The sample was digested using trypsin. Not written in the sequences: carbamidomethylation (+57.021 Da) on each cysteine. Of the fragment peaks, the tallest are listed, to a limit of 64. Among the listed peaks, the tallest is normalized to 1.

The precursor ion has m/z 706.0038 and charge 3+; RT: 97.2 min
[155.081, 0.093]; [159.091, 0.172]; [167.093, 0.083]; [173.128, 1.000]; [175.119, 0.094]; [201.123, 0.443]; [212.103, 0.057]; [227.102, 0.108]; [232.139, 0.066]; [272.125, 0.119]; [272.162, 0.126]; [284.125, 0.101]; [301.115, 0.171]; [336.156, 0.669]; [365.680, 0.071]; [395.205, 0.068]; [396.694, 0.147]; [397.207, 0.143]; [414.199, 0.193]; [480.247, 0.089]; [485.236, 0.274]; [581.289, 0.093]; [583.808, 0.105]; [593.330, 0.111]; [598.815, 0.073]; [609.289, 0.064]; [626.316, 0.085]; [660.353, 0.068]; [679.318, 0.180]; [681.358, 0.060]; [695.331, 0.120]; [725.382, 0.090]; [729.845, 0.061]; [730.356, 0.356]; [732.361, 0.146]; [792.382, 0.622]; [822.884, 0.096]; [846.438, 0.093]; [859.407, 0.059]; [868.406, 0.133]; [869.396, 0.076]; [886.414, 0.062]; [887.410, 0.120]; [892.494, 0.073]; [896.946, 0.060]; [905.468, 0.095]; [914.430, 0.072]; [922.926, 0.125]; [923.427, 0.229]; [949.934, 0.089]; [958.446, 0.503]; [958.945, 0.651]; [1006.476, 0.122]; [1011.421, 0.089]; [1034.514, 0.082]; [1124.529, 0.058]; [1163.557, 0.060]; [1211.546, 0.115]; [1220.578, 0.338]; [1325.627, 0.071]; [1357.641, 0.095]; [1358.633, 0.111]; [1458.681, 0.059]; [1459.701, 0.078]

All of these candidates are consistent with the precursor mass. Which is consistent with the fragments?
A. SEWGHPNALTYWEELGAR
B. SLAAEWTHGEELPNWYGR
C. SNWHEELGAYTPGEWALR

SLAAEWTHGEELPNWYGR, listed as B. b and y ions matched to peaks: 2 for A, 22 for B and 1 for C.

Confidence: 0.99
Identified fragments:
m/z 159.09: immonium W
m/z 173.13: a2+
m/z 175.12: y1+
m/z 201.12: b2+
m/z 212.10: PN internal
m/z 232.14: y2+
m/z 272.13: AAE internal
m/z 272.16: b3+
m/z 395.21: y3+
m/z 396.69: y6++
m/z 581.29: y4+
m/z 679.32: y11++
m/z 695.33: y5+
m/z 729.85: y12++
m/z 792.38: y6+
m/z 822.88: y13++
m/z 887.41: y14++
m/z 905.47: y7+
m/z 922.93: y15++
m/z 923.43: y15++ 13C
m/z 949.93: y16-NH3++
m/z 958.45: y16++
m/z 958.95: y16++ 13C
m/z 1006.48: y17-NH3++
m/z 1034.51: y8+
m/z 1163.56: y9+
m/z 1211.55: b11+
m/z 1220.58: y10+
m/z 1357.64: y11+
m/z 1358.63: y11+ 13C
m/z 1458.68: y12+